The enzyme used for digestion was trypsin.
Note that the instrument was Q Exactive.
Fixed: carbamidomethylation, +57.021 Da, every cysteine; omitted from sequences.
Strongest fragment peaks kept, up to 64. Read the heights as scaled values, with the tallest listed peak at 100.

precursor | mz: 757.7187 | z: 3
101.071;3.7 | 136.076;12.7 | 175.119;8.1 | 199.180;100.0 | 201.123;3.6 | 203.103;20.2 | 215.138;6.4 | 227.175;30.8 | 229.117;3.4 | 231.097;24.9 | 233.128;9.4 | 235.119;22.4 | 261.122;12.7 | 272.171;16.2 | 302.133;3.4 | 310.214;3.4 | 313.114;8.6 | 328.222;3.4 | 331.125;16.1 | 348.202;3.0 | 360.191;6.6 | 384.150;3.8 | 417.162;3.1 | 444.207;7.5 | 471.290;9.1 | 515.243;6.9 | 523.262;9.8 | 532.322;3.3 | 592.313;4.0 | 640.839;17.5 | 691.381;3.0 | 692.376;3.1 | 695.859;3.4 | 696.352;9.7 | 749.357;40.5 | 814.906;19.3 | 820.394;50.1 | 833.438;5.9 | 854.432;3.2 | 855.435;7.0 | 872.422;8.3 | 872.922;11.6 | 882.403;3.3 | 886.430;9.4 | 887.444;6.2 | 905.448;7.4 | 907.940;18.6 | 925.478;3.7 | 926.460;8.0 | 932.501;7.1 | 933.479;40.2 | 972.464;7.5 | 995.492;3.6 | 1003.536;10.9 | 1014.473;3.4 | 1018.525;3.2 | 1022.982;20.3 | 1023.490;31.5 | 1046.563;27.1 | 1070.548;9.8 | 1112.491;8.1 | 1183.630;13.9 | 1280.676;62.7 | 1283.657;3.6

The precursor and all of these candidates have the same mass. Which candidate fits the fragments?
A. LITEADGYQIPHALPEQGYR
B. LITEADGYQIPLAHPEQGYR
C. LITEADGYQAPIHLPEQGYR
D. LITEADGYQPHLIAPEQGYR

D: LITEADGYQPHLIAPEQGYR.

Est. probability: 99%
Matched peaks:
199.180,a2
1280.676,y11
820.394,y7
749.357,y6
933.479,y8
1023.490,y18^2+i
227.175,b2
1046.563,y9
231.097,int(TE)
235.119,int(PH)
1022.982,y18^2
203.103,int(TE-CO)
814.906,y14^2
907.940,y16^2
640.839,y11^2
1183.630,y10
136.076,Y immonium
872.922,y15^2+i
523.262,y4
696.352,y12-NH3^2
872.422,y15^2
175.119,y1
972.464,y17^2
215.138,int(IT)
592.313,y10^2
101.071,Q immonium
310.214,b3-H2O
328.222,b3
1014.473,y18-NH3^2
302.133,int(TEA)
695.859,y12-H2O^2
532.322,int(PHLIA)
417.162,int(TEAD)
348.202,int(PHL)